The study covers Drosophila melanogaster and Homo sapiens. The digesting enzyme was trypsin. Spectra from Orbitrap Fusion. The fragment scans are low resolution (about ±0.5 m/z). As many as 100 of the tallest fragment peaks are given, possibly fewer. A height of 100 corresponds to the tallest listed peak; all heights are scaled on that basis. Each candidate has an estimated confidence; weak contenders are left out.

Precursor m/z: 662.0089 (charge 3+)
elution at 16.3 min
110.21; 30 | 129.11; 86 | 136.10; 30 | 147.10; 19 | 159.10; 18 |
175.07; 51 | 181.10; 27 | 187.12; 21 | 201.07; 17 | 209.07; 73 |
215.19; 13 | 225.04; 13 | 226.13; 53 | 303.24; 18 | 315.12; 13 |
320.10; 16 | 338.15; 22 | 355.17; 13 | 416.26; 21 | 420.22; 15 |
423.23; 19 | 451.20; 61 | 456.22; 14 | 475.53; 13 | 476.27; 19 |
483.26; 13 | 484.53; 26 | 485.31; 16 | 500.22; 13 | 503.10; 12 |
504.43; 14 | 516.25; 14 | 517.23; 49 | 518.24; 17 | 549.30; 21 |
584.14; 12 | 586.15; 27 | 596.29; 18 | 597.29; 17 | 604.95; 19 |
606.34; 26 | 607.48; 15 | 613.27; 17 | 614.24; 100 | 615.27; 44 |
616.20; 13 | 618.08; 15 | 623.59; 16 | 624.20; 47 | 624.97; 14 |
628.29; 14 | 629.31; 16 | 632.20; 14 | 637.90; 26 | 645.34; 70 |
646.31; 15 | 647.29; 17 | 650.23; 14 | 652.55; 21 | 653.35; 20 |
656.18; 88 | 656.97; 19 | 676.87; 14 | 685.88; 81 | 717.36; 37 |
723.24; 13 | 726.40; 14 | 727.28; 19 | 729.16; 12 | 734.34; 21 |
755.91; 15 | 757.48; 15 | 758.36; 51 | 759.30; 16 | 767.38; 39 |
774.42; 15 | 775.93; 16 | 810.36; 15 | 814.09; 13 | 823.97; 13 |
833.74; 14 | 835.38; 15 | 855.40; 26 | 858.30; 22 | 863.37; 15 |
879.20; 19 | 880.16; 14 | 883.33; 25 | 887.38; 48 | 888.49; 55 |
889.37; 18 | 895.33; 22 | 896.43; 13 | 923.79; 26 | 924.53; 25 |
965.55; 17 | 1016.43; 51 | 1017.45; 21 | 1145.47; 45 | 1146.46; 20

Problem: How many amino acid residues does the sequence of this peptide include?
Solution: Residue count: 16.

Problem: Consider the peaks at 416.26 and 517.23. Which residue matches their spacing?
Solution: Subtraction gives 100.97, which matches the residue mass of threonine (T) (101.05).

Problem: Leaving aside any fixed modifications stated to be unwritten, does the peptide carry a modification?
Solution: Modifications to report: none.

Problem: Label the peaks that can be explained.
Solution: {"y1": 175.07, "y2": 303.24, "y3": 416.26, "y4": 517.23, "y5": 645.34, "y6": 758.36, "y7": 887.38, "y8": 1016.43, "y9": 1145.47, "y11²⁺": 685.88, "y12²⁺": 767.38, "y13²⁺": 823.97, "y14²⁺": 888.49, "b2": 209.07, "b3": 338.15, "b4": 451.20, "b4²⁺": 226.13, "b5": 614.24, "b7²⁺": 420.22, "b9²⁺": 549.30, "b12²⁺": 734.34, "b3-H2O": 320.10, "y5-NH3 or y10-H2O²⁺": 628.29, "prec-H2O³⁺": 656.18, "Y immonium": 136.10, "y4 M+1": 518.24, "b5 M+1": 615.27, "y5 M+1": 646.31, "y6 M+1": 759.30, "y8 M+1": 1017.45, "y9 M+1": 1146.46}

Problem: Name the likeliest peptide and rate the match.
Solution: HAEIYPKEEELQTIQR
Estimated confidence: 99%

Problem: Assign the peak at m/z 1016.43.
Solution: The peak at m/z 1016.43 is assigned to y8, which represents the last 8 residues (EELQTIQR), charge 1+.